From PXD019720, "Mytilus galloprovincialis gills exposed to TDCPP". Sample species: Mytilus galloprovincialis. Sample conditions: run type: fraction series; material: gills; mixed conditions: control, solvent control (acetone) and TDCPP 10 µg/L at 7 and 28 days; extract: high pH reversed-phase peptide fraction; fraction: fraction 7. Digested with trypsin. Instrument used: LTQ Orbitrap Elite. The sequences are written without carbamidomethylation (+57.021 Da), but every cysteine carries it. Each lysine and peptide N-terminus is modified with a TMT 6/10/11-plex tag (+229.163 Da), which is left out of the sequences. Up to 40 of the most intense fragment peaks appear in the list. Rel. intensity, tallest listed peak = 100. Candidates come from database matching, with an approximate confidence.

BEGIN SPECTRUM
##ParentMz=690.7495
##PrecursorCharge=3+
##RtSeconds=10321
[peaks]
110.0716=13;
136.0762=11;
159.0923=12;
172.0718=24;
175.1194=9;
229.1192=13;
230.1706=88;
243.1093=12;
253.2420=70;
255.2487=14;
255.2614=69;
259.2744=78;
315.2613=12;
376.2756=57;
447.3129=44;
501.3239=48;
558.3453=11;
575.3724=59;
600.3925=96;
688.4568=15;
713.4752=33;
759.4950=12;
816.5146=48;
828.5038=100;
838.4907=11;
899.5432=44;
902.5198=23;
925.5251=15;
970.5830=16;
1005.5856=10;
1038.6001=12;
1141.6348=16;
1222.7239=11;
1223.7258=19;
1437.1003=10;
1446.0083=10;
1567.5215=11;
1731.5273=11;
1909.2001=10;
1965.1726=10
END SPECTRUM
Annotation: 376.2756 [y1], 447.3129 [y2], 575.3724 [y3], 688.4568 [y4], 759.4950 [y5], 816.5146 [y6], 501.3239 [b3], 600.3925 [b4], 713.4752 [b5], 828.5038 [b6], 899.5432 [b7], 970.5830 [b8], 1141.6348 [b10], 558.3453 [y3-NH3], 172.0718 [int NG], 229.1192 [int ID], 243.1093 [int ANG], 230.1706 [whole tag]
Best candidate: ASLVIDAANGIGAIQAK
Chance of being right: 99%
Modifications: only the fixed ones
Monoisotopic mass: 2069.2250 Da
Matched intensity: 62%
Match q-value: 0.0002
Protein match: Phosphoacetylglucosamine mutase (MGAL_10B002635, A0A8B6DE11)
Species: Mytilus galloprovincialis